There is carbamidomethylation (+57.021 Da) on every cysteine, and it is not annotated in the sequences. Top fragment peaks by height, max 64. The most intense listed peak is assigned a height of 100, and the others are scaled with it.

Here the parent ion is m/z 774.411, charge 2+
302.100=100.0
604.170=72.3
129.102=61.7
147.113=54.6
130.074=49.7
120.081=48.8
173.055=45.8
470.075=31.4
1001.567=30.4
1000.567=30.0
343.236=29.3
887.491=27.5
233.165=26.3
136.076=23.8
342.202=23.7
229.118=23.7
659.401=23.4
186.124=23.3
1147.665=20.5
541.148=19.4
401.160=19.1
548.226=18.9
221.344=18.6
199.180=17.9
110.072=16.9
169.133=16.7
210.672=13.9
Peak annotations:
m/z 120.081: F immonium
m/z 129.102: y1-H2O
m/z 147.113: y1
m/z 173.055: b2
m/z 186.124: int. GK
m/z 229.118: int. EV
m/z 302.100: b3
m/z 342.202: int. ILD
m/z 343.236: y3
m/z 401.160: b4
m/z 548.226: b5
m/z 659.401: y6
m/z 887.491: y8
m/z 1000.567: y9
m/z 1001.567: y9 M+1
m/z 1147.665: y10
Interpretation: DGEVFILDMGKPVK
Posterior probability: 99%
Modifications: none
Backbone bonds with an ion: 8 of 13
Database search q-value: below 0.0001
Neutral mass: 1546.807 Da
Residues whose order the peaks leave open: D1-G2, L7-D8, M9-K11, P12-V13

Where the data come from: Material from Streptococcus pneumoniae TIGR4 was analysed. The enzyme used for digestion was trypsin. Instrument for these spectra: Q Exactive HF.